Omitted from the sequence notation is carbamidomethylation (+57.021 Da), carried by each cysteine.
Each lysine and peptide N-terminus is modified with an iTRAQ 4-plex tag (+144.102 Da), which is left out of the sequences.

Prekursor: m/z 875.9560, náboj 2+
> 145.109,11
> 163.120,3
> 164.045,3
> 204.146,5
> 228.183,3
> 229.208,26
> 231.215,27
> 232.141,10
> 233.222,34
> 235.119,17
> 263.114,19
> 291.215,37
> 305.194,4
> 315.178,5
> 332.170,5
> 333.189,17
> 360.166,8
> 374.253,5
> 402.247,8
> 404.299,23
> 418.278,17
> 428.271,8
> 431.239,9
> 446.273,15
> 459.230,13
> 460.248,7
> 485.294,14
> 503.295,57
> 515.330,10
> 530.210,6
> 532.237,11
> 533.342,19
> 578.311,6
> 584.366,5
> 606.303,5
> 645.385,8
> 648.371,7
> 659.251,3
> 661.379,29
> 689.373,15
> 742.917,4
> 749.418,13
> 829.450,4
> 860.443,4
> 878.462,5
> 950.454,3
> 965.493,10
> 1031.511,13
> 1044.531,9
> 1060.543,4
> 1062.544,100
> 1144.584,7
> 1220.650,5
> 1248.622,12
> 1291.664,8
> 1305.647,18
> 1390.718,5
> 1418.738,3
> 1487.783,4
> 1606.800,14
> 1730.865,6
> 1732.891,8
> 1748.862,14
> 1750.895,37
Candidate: STLGWPSETDELK [99%]
PTMs: only the fixed ones
Formula: C72[13C]6H123N17[15N]2O26
Share of listed intensity explained: 55%
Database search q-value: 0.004
Neutral mass: 1749.897 Da
Termini: one end was not made by the enzyme
Order taken from the database: none
Peaks accounted for:
mz,ion
1062.54,y(8)
503.30,b(4)
291.22,y(1)
661.38,a(5)
404.30,y(2)
533.34,y(3)
1305.65,y(10)
333.19,b(2)
418.28,a(3)
446.27,b(3)
689.37,b(5)
749.42,y(5)
1248.62,y(9)
145.11,cleaved tag
965.49,y(7)
515.33,y(3)-18
232.14,b(1)
1044.53,y(8)-18
648.37,y(4)
530.21,int(PSETD)
315.18,b(2)-18
204.15,a(1)
878.46,y(6)
860.44,y(6)-18
305.19,a(2)
1418.74,y(11)
659.25,int(PSETDE)

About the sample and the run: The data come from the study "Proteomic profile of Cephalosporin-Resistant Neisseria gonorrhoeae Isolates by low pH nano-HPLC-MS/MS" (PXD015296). The biological source of the sample is Neisseria gonorrhoeae. Experimental condition: material: cells; medium: GC agar; time: 20 h growth; extract: whole-cell lysate, tryptic peptides; itraq channels: reference strain ATCC 49226 (114) and three cephalosporin-resistant clinical isolates (115, 116, 117). Digestion of the proteins employed trypsin. The mass spectrometer was Q Exactive.